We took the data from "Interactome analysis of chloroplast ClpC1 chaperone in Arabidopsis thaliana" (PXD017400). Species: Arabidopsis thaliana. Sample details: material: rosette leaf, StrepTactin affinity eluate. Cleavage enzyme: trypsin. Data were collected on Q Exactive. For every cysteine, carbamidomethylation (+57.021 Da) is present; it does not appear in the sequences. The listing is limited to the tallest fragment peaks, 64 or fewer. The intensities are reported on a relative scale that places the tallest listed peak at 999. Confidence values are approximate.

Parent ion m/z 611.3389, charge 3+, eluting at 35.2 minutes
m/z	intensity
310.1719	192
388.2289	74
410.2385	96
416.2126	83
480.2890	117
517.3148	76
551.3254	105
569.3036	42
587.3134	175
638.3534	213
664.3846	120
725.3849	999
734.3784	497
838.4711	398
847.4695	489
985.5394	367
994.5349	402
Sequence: SSGVKQFLFISSAGIYK
Probability correct: 0.99
Elemental formula: C86H134N20O24
Theoretical neutral mass: 1830.9880 Da
Mass error: +3.8 ppm
Matched intensity: 92%
Bonds covered: 9 of 16
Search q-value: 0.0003
Measured neutral mass: 1830.995 Da
Annotated peaks: 310.1719 y2, 480.2890 y4, 551.3254 y5, 638.3534 y6, 725.3849 y7, 838.4711 y8, 985.5394 y9, 587.3134 b6, 734.3784 b7, 847.4695 b8, 994.5349 b9, 569.3036 b6-H2O, 517.3148 int KQFL